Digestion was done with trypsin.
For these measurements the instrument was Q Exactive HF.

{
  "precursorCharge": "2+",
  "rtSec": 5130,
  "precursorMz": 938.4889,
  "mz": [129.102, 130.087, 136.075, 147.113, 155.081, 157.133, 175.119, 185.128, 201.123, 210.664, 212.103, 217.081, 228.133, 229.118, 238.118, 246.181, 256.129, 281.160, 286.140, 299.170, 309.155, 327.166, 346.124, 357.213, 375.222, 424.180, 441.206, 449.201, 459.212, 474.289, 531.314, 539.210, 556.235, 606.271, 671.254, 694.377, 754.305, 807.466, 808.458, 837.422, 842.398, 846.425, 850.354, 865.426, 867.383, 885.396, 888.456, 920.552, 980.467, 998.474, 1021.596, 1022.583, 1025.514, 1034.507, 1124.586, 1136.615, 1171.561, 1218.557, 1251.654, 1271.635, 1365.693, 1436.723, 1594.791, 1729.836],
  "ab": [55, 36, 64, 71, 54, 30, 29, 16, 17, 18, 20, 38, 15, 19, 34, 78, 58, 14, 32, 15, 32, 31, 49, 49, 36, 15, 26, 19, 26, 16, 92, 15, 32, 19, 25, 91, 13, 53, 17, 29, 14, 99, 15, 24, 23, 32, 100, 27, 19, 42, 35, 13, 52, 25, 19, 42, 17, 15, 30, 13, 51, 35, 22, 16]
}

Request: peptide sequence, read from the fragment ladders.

Since the precursor at m/z 938.4889 has charge 2+, its neutral mass is 1874.963 Da.

y series, reading in from the C-terminus, initial value water plus a proton (19.018):
y1 147.113: +128.095 = K
y2 246.181: +99.068 = V
y3 375.222: +129.041 = E
y4 474.289: +99.067 = V
y5 531.314: +57.025 = G
y6 694.377: +163.063 = Y
y7 807.466: +113.089 = L/I
y8 920.552: +113.086 = L/I
y9 1021.596: +101.044 = T
y10 1136.615: +115.019 = D
y11 1251.654: +115.039 = D
y12 1365.693: +114.039 = N
y13 1436.723: +71.030 = A
y15 1594.791: +158.068 = possibly A + S, or G + T (order not shown)
Last y ion to MH+: 281.18 = an open gap

So far the sequence reads [gap 281.18][gap 158.068]ANDDTLLYGVEVK, with masses in place of the unread parts. Leu and Ile weigh the same, so both are written L.

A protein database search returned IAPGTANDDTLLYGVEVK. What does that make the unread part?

281.18 Da is IAP, whose residues add up to 281.174.
158.068 Da is GT, whose residues add up to 158.069.
The peptide's calculated mass is 1874.963 Da.

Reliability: very strong, 99%
Ions assigned:
y1 147.113
y2 246.181
y3 375.222
y4 474.289
y5 531.314
y6 694.377
y7 807.466
y8 920.552
y9 1021.596
y10 1136.615
y11 1251.654
y12 1365.693
y13 1436.723
y15 1594.791
y16(2+) 846.425
b2 185.128
b17 1729.836
y1-18 129.102
y1-17 130.087
y3-18 357.213
y16-18(2+) 837.422
a2 157.133
PG internal 155.081
VE-28 internal 201.123
DT internal 217.081
VE internal 229.118
PGT-18 internal 238.118
PGT internal 256.129
GVE internal 286.140
APGT internal 327.166
PGTAN internal 441.206
YGVE internal 449.201
PGTAND internal 556.235
imm(Y) 136.075